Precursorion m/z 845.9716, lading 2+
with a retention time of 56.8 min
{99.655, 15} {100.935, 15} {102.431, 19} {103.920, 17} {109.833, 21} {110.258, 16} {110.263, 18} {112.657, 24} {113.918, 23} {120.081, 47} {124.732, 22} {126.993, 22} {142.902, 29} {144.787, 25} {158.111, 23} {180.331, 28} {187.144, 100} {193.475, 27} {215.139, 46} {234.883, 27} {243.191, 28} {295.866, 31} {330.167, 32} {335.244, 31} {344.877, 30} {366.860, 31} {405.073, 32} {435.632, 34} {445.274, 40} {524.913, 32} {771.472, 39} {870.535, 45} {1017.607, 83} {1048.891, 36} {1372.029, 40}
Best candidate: TLDSTGVFVQVVNALK, highly likely, 90%
Modifications: none; Formula: C76H127N19O24; Mass error: -0.9 ppm; Intensity explained: 38%; Bonds covered: 6 of 15
Assignments: 445.274 y_4, 771.472 y_7 +QVV, 870.535 y_8 +V, 1017.607 y_9 +F, 215.139 b_2 +TL, 330.167 b_3 +D, 187.144 a_2, 120.081 Imm-F

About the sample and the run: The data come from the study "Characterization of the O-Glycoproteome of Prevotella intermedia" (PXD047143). The sample material stems from Prevotella intermedia ATCC 25611 = DSM 20706. Recorded for this sample: strain: ATCC 25611. The digest was prepared with trypsin. MS/MS acquired on Orbitrap Fusion Lumos.